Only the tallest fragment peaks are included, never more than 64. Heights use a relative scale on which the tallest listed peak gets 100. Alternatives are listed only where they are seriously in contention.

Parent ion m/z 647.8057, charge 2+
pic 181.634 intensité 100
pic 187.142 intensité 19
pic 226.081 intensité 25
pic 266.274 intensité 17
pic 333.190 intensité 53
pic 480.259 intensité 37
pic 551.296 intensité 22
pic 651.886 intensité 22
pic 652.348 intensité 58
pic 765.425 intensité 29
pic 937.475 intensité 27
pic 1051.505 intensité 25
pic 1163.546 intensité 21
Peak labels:
y2	333.190
y3	480.259
y4	551.296
y5	652.348
y6	765.425
y8	937.475
b2-H2O	226.081
Match: ENNGDITAFWK (high)
PTMs: none
Molecular formula: C58H83N15O19
Calculated monoisotopic mass: 1293.5990 Da
Bonds covered: 6 of 10
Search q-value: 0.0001
Measured neutral mass: 1293.597 Da

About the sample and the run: Origin (species): Saccharomyces cerevisiae. The sample: strain: BY4741; material: isolated vacuoles; genotype: vps35 deletion; time: stationary phase. Peptides were produced with trypsin as the protease. Recorded with HCD fragmentation (instrument: Orbitrap Eclipse).